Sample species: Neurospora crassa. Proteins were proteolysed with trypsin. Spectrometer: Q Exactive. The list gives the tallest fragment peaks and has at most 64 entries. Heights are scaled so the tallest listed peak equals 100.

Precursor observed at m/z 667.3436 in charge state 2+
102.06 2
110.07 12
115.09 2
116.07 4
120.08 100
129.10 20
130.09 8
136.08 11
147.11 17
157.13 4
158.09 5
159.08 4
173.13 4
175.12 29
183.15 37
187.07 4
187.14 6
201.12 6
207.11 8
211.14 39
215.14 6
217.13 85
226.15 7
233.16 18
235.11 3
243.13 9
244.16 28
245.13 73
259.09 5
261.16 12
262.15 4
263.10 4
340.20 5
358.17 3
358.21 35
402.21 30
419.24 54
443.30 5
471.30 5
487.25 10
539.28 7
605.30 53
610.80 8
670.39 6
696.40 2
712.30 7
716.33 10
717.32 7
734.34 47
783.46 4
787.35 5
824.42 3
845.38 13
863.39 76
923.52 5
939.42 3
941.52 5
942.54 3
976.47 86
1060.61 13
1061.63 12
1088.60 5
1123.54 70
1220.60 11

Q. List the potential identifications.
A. LPFLEEGEPFR
Probability: 99%

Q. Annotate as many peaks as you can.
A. imm E = 102.06 | imm F = 120.08 | y1-17 = 158.09 | internal-EG-28 = 159.08 | y1 = 175.12 | a2 = 183.15 | internal-EG = 187.07 | b2 = 211.14 | internal-LE-28 = 215.14 | internal-PF-28 = 217.13 | internal-FL-28 = 233.16 | internal-LE = 243.13 | internal-PF = 245.13 | internal-EE = 259.09 | internal-FL = 261.16 | b3-18 = 340.20 | b3 = 358.21 | y3-17 = 402.21 | y3 = 419.24 | a4 = 443.30 | b4 = 471.30 | internal-PFLE = 487.25 | y5 = 605.30 | y10(2+) = 610.80 | y6-18 = 716.33 | y6-17 = 717.32 | y6 = 734.34 | y7-18 = 845.38 | y7 = 863.39 | y8 = 976.47 | y9 = 1123.54 | y10 = 1220.60

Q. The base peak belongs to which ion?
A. The peak at m/z 120.08 comes from imm F, that is, the immonium ion of phenylalanine.

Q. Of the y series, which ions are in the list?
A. y1, y3, y5, y6, y7, y8, y9 and y10.